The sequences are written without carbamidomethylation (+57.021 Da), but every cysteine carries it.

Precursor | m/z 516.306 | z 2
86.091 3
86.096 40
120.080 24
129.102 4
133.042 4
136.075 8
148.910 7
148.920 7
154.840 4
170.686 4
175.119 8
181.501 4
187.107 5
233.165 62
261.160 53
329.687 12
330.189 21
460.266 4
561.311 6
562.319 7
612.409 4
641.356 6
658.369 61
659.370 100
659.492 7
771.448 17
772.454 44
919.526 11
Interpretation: LFLPTVWR [firm, 99%]
PTMs: none; Calculated monoisotopic mass: 1030.5964 Da; Backbone bonds with an ion: 5 of 7; Source protein: AAA family protein (TGME49_211690, S8GHS9); Position in protein: 621-628; Taxon: Toxoplasma gondii; Residues the ladder does not order: L1-F2, V6-W7
Annotated peaks: a2 (233.165); y5 (658.369); b2 (261.160); imm(L/I) (86.096); imm(F) (120.080); y6 (771.448); y5^2 (329.687); y1 (175.119); y4 (561.311); y3 (460.266)

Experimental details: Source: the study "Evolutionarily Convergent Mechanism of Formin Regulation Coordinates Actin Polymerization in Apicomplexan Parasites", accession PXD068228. This sample is of Toxoplasma gondii ME49 origin. Sample details: strain: ME49; extract: in-gel tryptic digest. Peptides were generated by digestion with trypsin. The spectra were recorded on Orbitrap Eclipse.